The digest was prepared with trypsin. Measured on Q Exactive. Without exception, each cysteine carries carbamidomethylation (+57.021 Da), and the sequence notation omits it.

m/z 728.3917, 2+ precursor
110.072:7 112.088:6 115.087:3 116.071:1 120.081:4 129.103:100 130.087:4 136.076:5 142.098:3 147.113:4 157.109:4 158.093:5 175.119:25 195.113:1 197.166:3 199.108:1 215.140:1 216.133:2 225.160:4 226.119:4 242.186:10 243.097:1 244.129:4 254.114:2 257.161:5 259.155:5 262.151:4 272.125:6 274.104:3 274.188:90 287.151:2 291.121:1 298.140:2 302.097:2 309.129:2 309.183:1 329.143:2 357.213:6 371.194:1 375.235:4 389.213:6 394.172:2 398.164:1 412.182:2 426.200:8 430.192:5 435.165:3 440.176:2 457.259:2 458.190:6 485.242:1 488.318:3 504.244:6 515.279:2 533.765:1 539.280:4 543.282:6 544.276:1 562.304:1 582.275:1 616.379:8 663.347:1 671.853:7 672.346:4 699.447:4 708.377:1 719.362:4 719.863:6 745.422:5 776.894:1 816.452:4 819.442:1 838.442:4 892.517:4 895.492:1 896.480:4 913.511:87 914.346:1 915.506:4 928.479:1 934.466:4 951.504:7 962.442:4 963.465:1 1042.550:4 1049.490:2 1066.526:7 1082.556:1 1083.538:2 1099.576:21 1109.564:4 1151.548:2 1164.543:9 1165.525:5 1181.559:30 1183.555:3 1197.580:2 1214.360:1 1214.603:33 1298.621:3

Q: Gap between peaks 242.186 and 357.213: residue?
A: Measured gap 115.027 versus residue mass 115.027: a match to aspartate (D).

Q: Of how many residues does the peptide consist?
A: Length: 13 residues.

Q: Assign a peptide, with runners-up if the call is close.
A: LKDGEPAEQILSR [99%]

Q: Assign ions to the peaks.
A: {"y8": 913.51, "y11": 1214.60, "y1": 175.12, "y10": 1099.58, "b2": 242.19, "y5": 616.38, "int PAEQ": 426.20, "y12²⁺": 671.85, "b5": 543.28, "b3": 357.21, "imm(R-NH3)": 112.09, "y6": 745.42, "int KDGE": 430.19, "y1-NH3": 158.09, "y9": 1042.55, "y3": 375.24, "y7": 816.45, "int PAEQI": 539.28, "y8-NH3": 896.48, "b2-NH3": 225.16, "y1-H2O": 157.11, "y2": 262.15, "y4": 488.32, "int DGE": 302.10, "a5": 515.28, "int AEQ": 329.14, "int EPA": 298.14, "y8²⁺": 457.26, "y11-NH3": 1197.58, "y10-NH3": 1082.56, "y8-H2O": 895.49, "int EQI": 371.19}

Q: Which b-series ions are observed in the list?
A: b2, b3 and b5.

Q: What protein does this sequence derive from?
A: Leucine--tRNA ligase, cytoplasmic (leu-6, P10857), residues 1041 to 1053.

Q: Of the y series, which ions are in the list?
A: y1, y2, y3, y4, y5, y6, y7, y8, y9, y10, y11 and y12.

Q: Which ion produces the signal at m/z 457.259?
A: Identity of m/z 457.259: y8²⁺ - the last 8 residues (PAEQILSR), charge 2+.